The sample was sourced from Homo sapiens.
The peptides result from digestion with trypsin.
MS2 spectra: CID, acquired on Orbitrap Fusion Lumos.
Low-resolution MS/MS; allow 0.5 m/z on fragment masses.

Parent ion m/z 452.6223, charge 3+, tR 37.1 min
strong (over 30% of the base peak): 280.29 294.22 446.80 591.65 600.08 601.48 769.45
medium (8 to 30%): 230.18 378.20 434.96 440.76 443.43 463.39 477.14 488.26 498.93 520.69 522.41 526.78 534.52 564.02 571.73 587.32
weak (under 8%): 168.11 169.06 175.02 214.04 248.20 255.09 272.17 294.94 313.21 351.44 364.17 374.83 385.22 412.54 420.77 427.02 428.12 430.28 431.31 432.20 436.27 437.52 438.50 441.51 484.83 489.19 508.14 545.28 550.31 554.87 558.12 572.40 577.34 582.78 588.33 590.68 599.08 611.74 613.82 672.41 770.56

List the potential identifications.
[TMT6plex]-K[TMT6plex]PALGAANR (99%)

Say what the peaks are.
175.02 y1
294.22 b1^2
378.20 b3^2
431.31 y4
434.96 b4^2
446.80 parent-18^3
463.39 b5^2
488.26 y5
489.19 y5 13C
498.93 b6^2
534.52 b7^2
587.32 b1
588.33 b1 13C
591.65 b8^2
601.48 y6
672.41 y7
769.45 y8
770.56 y8 13C

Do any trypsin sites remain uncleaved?
It has none.

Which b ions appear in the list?
b1, b3, b4, b5, b6, b7 and b8.

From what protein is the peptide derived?
Lactoperoxidase (LPO, P22079), residues 150 to 158.